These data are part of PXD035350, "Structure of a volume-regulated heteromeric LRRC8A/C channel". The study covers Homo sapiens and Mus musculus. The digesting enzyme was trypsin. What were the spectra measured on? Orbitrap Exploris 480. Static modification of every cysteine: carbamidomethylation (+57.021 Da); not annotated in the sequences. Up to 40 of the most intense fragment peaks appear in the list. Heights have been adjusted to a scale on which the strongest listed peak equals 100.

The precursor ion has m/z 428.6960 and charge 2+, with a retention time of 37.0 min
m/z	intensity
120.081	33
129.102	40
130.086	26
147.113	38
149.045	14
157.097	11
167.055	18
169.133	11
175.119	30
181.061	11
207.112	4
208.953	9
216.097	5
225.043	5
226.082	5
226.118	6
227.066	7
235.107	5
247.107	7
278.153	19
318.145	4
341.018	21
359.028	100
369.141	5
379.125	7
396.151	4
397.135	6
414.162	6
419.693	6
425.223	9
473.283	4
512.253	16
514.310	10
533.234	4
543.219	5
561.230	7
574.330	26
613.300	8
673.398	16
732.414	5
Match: QDTSFMK (99%)
PTMs: none
Calculated monoisotopic mass: 855.3797 Da
Precursor error: -2.6 ppm
Explained intensity: 39%
Bond coverage: 5 of 6
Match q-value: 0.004
Neutral mass: 855.377 Da
Stretches of unproven order: Q1-D2
Peaks accounted for:
120.081	33	Imm-F
129.102	40	y1-H2O
130.086	26	y1-NH3
147.113	38	y1
149.045	14	unassigned
157.097	11	unassigned
167.055	18	unassigned
169.133	11	unassigned
175.119	30	unassigned
181.061	11	unassigned
207.112	4	unassigned
208.953	9	unassigned
216.097	5	a2
225.043	5	unassigned
226.082	5	b2-H2O
226.118	6	unassigned
227.066	7	b2-NH3
235.107	5	unassigned
247.107	7	unassigned
278.153	19	y2
318.145	4	unassigned
341.018	21	unassigned
359.028	100	unassigned
369.141	5	unassigned
379.125	7	unassigned
396.151	4	unassigned
397.135	6	unassigned
414.162	6	b4-H2O
419.693	6	precursor-H2O++
425.223	9	y3
473.283	4	unassigned
512.253	16	y4
514.310	10	unassigned
533.234	4	unassigned
543.219	5	unassigned
561.230	7	b5-H2O
574.330	26	unassigned
613.300	8	y5
673.398	16	unassigned
732.414	5	unassigned